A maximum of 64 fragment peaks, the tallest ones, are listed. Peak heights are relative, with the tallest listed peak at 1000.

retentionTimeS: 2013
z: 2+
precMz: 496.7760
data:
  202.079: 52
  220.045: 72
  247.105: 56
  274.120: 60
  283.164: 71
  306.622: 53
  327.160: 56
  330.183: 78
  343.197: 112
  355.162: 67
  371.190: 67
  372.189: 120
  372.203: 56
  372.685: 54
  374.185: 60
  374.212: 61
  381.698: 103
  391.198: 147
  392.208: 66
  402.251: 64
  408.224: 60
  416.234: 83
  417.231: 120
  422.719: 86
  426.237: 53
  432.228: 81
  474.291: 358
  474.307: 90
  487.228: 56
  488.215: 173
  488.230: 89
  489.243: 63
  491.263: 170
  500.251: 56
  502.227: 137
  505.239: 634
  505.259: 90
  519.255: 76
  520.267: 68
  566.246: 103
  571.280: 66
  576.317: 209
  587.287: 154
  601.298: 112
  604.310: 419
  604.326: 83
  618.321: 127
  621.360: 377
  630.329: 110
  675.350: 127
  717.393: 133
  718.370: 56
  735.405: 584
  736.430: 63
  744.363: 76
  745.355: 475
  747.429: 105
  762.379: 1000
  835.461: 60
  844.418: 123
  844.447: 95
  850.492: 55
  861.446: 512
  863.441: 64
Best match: SGLNFKDVL
Probability: 99%
Modified residues: none; Theoretical neutral mass: 991.5338 Da; Precursor mass error: +3.6 ppm; Bond coverage: 5 of 8; Protein match: AT-rich interactive domain-containing protein 5B (Arid5b, Q8BM75); Position in protein: 153-161; Observed mass: 991.537 Da
Interpreted peaks: 474.291 y4 | 621.360 y5 | 735.405 y6 | 372.189 b4 | 519.255 b5 | 762.379 b7 | 381.698 b7++ | 861.446 b8 | 604.326 y5-NH3 | 717.393 y6-H2O | 718.370 y6-NH3 | 416.234 y7-NH3++ | 355.162 b4-NH3 | 502.227 b5-NH3 | 630.329 b6-NH3 | 744.363 b7-H2O | 745.355 b7-NH3 | 372.685 b7-H2O++ | 844.418 b8-NH3 | 422.719 b8-NH3++ | 491.263 a5 | 343.197 internal KDV | 391.198 internal FKD | 432.228 internal GLNF | 505.239 internal NFKD

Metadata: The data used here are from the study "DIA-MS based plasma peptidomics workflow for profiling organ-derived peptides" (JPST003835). Taxon: Mus musculus. Conditions of this sample: material: plasma; extract: endogenous peptide extract. Was there a digestion step? No, the peptides were measured without protease treatment. Instrument of acquisition: timsTOF HT.